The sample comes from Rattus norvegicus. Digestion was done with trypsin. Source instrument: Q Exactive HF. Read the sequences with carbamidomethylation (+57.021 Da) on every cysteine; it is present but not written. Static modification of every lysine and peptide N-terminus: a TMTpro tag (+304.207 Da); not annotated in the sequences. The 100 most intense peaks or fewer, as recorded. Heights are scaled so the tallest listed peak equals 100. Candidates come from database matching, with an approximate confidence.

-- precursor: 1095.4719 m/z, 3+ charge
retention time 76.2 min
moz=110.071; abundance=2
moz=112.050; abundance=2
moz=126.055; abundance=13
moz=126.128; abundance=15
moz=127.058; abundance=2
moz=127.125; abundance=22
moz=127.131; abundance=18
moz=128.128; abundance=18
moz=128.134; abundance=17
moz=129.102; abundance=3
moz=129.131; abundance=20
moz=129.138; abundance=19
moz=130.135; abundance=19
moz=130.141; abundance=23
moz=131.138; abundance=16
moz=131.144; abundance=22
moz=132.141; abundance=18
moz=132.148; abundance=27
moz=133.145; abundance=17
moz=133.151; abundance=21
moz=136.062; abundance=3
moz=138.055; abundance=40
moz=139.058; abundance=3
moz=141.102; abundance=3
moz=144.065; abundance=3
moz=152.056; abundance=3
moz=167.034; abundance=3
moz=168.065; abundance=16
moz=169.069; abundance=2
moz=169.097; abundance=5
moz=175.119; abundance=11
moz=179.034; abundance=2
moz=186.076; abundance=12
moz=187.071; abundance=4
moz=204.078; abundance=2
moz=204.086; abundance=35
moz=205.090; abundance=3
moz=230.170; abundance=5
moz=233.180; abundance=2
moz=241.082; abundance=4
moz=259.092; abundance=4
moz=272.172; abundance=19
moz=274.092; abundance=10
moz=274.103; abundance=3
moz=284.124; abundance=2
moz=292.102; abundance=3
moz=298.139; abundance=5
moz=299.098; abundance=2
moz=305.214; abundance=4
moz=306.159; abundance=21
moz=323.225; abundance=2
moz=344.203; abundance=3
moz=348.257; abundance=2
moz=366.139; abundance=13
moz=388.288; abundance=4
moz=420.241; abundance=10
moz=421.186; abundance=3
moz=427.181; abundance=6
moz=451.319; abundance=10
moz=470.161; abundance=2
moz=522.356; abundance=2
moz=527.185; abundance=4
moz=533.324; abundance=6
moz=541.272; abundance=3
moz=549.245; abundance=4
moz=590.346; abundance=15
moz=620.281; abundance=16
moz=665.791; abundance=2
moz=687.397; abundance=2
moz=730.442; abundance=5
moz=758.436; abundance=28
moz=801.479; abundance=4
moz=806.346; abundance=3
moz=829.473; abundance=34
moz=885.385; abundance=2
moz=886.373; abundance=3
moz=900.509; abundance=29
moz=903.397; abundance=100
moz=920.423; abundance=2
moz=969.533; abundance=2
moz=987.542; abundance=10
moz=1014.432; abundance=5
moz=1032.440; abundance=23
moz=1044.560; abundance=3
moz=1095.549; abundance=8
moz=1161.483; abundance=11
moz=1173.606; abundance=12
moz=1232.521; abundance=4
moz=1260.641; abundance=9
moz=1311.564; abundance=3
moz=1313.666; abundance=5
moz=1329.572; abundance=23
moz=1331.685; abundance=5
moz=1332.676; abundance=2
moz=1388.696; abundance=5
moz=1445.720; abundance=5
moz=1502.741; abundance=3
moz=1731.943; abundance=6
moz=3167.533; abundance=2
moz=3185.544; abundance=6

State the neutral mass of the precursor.
The neutral mass is 3283.394 Da, from (m/z − 1.00728) × 3.

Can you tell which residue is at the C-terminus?
R, that is, arginine.

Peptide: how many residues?
The peptide is 32 residues long.

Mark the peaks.
mz,ion
126.128,reporter
127.125,reporter
127.131,reporter
128.128,reporter
128.134,reporter
129.131,reporter
129.138,reporter
130.135,reporter
130.141,reporter
131.138,reporter
131.144,reporter
132.141,reporter
132.148,reporter
133.145,reporter
133.151,reporter
141.102,int. PA-CO
169.097,int. PA
175.119,y1
187.071,int. GE
241.082,int. EE-H2O
259.092,int. EE
274.103,int. SGE
284.124,int. DPA
298.139,int. PAE
305.214,intact tag
306.159,y2
420.241,b1
421.186,y3
427.181,int. PAEE
533.324,b2
549.245,y4
590.346,b3
620.281,y5
687.397,b4
730.442,a5
758.436,b5
801.479,a6
806.346,y7
829.473,b6
885.385,y8-H2O
886.373,y8-NH3
900.509,b7
903.397,y8
969.533,b8-H2O
987.542,b8
1014.432,y9-H2O
1032.440,y9
1044.560,b9
1161.483,y10
1173.606,b10
1232.521,y11
1260.641,b11
1311.564,y12-H2O
1313.666,b12-H2O
1329.572,y12
1331.685,b12
1388.696,b13
1445.720,b14
1502.741,b15

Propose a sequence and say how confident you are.
DLGPAAASGESAGGGGGGS[+79.9663]DPAEEPGEAQDMR
Estimated probability: 0.99